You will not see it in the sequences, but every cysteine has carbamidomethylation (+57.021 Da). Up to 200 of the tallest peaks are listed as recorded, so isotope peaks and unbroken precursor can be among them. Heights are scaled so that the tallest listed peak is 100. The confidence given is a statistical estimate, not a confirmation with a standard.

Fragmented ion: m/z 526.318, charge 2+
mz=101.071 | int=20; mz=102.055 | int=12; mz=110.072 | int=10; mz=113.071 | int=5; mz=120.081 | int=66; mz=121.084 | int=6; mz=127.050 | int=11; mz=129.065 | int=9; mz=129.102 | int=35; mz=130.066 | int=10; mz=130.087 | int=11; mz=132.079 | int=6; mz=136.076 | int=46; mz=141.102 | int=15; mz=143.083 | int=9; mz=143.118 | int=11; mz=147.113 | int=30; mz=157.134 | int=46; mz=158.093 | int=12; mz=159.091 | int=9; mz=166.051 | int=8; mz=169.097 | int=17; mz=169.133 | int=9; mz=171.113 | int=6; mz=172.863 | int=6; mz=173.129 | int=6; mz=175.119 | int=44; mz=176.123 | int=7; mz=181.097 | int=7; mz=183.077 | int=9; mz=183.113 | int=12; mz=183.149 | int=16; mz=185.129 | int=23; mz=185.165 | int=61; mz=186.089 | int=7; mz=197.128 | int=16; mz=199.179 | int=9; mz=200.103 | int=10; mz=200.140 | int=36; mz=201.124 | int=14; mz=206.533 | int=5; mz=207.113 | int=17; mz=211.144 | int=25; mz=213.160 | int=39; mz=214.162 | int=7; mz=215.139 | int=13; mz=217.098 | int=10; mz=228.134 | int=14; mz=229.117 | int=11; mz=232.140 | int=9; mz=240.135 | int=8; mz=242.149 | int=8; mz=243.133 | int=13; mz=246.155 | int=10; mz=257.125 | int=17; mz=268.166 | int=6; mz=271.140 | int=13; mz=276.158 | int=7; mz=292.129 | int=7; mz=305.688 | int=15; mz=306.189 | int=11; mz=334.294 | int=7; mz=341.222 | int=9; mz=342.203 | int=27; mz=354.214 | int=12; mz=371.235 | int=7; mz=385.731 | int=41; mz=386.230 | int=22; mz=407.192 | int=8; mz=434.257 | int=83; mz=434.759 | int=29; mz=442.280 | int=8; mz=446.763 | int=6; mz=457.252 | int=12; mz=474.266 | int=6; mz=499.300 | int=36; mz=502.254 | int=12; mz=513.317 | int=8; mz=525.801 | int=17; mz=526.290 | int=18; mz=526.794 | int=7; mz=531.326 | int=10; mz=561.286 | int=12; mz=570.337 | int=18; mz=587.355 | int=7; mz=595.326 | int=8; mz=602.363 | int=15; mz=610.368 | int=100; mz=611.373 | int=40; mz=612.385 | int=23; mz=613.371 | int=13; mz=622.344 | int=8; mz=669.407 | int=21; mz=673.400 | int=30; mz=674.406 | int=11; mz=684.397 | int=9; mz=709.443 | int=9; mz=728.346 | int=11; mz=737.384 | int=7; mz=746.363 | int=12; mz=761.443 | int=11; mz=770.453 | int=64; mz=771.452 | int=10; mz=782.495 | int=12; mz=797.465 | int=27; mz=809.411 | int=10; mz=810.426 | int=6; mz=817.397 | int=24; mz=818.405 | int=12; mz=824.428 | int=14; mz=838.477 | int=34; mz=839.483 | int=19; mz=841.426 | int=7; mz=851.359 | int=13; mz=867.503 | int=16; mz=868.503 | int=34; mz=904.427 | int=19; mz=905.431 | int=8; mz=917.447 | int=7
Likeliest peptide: ALPPAAGSVIR
P(correct): 99%
Modifications: none; Chemical formula: C47H82N14O13; Calculated mass: 1050.6186 Da; Bond coverage: 6 of 10; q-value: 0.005; Protein match: Proline and serine-rich protein 3 (PROSER3, Q2NL68); Position in protein: 327-337; Measured neutral mass: 1050.621 Da
Peaks accounted for:
157.134 → a2
158.093 → y1-NH3
175.119 → y1
176.123 → y1 13C
185.129 → b2
200.103 → AAG internal
240.135 → PAA internal
385.731 → y8 2+
386.230 → y8 2+ 13C
434.257 → y9 2+
434.759 → y9 2+ 13C
513.317 → y5-H2O
531.326 → y5
602.363 → y6
673.400 → y7
674.406 → y7 13C
770.453 → y8
771.452 → y8 13C
867.503 → y9

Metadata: Taxon: Homo sapiens. The study asks how the spirocyclic dimer SpiD3 kills chronic lymphocytic leukemia cells. For this dataset, a CLL cell line was incubated with an alkyne-tagged analog of the compound, and lysates were click-labelled with biotin azide. Bound proteins were enriched on streptavidin and identified by LC-MS/MS to map covalent protein targets. Recorded for this sample: strain: OSU-CLL; material: cells; treatment: alkyne-tagged analog 19; time: 2 h; extract: click-chemistry biotin azide streptavidin pull-down, tryptic digest. The protease used was trypsin. Tandem mass spectra were obtained on Orbitrap Fusion Lumos by means of HCD fragmentation.